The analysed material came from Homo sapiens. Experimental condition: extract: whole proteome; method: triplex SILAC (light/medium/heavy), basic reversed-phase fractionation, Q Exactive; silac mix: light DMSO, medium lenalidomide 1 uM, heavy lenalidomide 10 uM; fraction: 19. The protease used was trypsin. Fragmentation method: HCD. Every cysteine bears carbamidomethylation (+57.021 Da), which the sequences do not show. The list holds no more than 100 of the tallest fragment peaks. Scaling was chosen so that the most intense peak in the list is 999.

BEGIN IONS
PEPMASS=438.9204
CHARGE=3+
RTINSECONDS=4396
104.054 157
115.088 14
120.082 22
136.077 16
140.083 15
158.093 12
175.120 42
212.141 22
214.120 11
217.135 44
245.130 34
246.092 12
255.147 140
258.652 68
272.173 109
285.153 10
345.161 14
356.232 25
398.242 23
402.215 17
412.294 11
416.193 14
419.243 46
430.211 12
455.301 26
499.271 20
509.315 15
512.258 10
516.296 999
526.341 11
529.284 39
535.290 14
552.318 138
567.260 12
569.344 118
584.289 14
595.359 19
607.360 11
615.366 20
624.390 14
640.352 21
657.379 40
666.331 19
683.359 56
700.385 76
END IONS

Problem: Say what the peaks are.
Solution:
  175.120 y1+ +R
  272.173 y2+ +P
  419.243 y3+ +F
  516.296 y4+ +P
  258.652 y4++
  615.366 y5+ +V
  356.232 b3+ +(+43.01)-KLA
  455.301 b4+ +V
  569.344 b5+ +N
  700.385 b6+ +M
  158.093 y1-NH3+
  255.147 y2-NH3+
  402.215 y3-NH3+
  499.271 y4-NH3+
  552.318 b5-NH3+
  683.359 b6-NH3+
  214.120 VN internal
  217.135 PF-CO internal
  245.130 PF internal
  246.092 NM internal
  345.161 VNM internal
  398.242 LAVN internal
  104.054 imm(M)
  120.082 imm(F)

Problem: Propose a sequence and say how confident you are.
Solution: {"(+43.01)-KLAVNMVPFPR": "99%"}

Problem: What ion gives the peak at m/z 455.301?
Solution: The peak at m/z 455.301 belongs to b4+, i.e. the first 4 residues (KLAV), charge 1+.

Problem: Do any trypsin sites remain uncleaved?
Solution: The missed-cleavage count is 1, with no cut after K1.

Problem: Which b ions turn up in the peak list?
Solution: b3, b4, b5 and b6.